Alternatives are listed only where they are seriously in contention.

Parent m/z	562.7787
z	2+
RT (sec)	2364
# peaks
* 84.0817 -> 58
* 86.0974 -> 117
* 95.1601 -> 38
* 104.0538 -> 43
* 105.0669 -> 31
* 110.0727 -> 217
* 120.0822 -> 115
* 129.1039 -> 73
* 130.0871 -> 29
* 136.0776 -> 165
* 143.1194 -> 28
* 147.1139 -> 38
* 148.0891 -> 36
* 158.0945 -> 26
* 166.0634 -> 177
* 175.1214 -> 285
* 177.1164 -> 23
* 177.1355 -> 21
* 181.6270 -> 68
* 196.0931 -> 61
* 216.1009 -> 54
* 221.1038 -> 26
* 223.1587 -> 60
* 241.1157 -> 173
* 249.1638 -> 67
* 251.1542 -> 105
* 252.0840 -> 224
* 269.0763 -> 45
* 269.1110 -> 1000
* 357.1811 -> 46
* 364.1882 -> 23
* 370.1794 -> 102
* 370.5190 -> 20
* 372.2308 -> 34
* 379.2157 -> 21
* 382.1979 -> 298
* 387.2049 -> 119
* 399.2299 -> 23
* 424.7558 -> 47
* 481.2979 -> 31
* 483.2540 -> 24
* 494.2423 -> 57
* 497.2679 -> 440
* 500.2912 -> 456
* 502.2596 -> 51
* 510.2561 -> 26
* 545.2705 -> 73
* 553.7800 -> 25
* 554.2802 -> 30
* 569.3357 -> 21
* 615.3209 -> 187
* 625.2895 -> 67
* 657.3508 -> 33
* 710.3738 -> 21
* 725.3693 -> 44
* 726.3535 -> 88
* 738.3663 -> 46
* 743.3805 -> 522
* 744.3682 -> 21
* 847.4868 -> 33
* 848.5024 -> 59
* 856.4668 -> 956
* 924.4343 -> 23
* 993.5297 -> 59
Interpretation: MHLQDLPDR - 0.99
Modified residues: none; Calculated monoisotopic mass: 1123.5444 Da; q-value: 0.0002; Measured neutral mass: 1123.543 Da
Peaks accounted for: immonium L/I (86.0974), immonium M (104.0538), immonium H (110.0727), y1-NH3 (158.0945), y1 (175.1214), int HL-CO (223.1587), a2 (241.1157), int HL (251.1542), b2 (269.1110), int LQD (357.1811), b3-H2O (364.1882), y3-NH3 (370.1794), int HLQ (379.2157), b3 (382.1979), y3 (387.2049), int HLQD (494.2423), y8²⁺ (497.2679), y4 (500.2912), b4 (510.2561), p-H2O²⁺ (553.7800), p-NH3²⁺ (554.2802), y5 (615.3209), b5 (625.2895), a6 (710.3738), y6-H2O (725.3693), y6-NH3 (726.3535), b6 (738.3663), y6 (743.3805), y7 (856.4668), y8 (993.5297)

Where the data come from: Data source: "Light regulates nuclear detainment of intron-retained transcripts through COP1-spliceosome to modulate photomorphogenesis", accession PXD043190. Source organism: Arabidopsis thaliana. Experimental condition: genotype: DCS3 overexpression (HA tag); treatment: immunoprecipitation bait DCS3 (HA tag). The protease here was trypsin. The peptide ions were fragmented by HCD; the mass spectrometer was Orbitrap Fusion.